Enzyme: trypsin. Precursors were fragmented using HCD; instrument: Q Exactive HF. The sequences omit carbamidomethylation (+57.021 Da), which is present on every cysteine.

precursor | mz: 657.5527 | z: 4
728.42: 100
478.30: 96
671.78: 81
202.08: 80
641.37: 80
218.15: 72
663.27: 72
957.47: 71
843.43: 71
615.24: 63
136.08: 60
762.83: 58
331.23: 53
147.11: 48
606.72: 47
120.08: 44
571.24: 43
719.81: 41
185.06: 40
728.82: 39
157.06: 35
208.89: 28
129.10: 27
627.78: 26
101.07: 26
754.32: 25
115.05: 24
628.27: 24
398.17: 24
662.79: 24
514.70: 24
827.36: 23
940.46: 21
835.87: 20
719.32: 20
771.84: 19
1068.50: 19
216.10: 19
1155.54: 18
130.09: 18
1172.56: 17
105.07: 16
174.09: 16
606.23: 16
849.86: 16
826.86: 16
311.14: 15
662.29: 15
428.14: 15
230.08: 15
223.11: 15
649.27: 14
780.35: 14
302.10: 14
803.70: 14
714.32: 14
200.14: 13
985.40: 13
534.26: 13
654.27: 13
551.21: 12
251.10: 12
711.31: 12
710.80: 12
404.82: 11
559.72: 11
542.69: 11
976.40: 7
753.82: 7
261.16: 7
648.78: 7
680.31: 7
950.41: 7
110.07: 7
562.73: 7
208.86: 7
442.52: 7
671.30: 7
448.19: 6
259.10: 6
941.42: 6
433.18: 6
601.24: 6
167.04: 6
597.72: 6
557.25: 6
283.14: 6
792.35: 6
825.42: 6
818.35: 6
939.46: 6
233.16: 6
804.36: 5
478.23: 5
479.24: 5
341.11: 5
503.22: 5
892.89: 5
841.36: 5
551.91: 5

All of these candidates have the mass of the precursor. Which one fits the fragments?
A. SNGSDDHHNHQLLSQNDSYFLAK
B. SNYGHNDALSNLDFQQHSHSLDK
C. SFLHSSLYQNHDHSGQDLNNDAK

A, namely SNGSDDHHNHQLLSQNDSYFLAK. A count of matched b and y ions gives 18 for A, 3 for B and 3 for C.

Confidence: confident, 99%
Annotation: 147.11 y1 | 218.15 y2 | 331.23 y3 | 478.30 y4 | 641.37 y5 | 843.43 y7 | 957.47 y8 | 479.24 y8^2 | 1172.56 y10 | 202.08 b2 | 259.10 b3 | 551.21 b10^2 | 615.24 b11^2 | 671.78 b12^2 | 448.19 b12^3 | 771.84 b14^2 | 835.87 b15^2 | 892.89 b16^2 | 129.10 y1-18 | 130.09 y1-17 | 200.14 y2-18 | 825.42 y7-18 | 939.46 y8-18 | 1068.50 y9-17 | 534.26 y9-18^2 | 1155.54 y10-17 | 185.06 b2-17 | 542.69 b10-17^2 | 606.23 b11-18^2 | 606.72 b11-17^2 | 663.27 b12-17^2 | 719.32 b13-18^2 | 719.81 b13-17^2 | 762.83 b14-18^2 | 826.86 b15-18^2 | 827.36 b15-17^2 | 985.40 b18-17^2 | 174.09 a2 | 216.10 internal-SQ | 223.11 internal-SY-28 | 230.08 internal-ND | 233.16 internal-FL-28 | 251.10 internal-SY | 261.16 internal-FL | 283.14 internal-YF-28 | 311.14 internal-YF | 398.17 internal-SYF | 101.07 imm Q | 110.07 imm H | 120.08 imm F | 136.08 imm Y